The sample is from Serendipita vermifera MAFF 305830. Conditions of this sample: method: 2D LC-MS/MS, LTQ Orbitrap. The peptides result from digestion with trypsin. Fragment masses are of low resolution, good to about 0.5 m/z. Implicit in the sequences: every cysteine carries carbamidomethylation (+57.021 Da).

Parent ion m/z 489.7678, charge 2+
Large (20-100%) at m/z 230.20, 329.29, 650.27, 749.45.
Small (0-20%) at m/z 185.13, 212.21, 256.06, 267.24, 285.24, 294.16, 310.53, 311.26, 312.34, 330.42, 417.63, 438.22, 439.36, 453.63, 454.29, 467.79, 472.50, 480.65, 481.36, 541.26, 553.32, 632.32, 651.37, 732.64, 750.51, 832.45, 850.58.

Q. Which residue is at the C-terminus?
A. Lysine, symbol K.

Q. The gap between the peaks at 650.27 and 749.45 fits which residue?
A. The residue mass of valine (V) is 99.07, which matches the gap of 99.18.

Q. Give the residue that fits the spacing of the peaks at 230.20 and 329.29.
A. Gap: 99.09 | Match: valine (V) | Residue mass: 99.07

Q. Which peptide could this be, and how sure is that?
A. TKVPDGAYK (confident, 99%)

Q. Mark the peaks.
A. b2-18 at 212.21, b2 at 230.20, b3-18 at 311.26, b3 at 329.29, y4 at 438.22, b5 at 541.26, y6-18 at 632.32, y6 at 650.27, y7 at 749.45, y7 iso1 at 750.51, b8 at 832.45

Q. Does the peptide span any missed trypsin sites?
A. Cleavage was missed after K2, for a total of 1.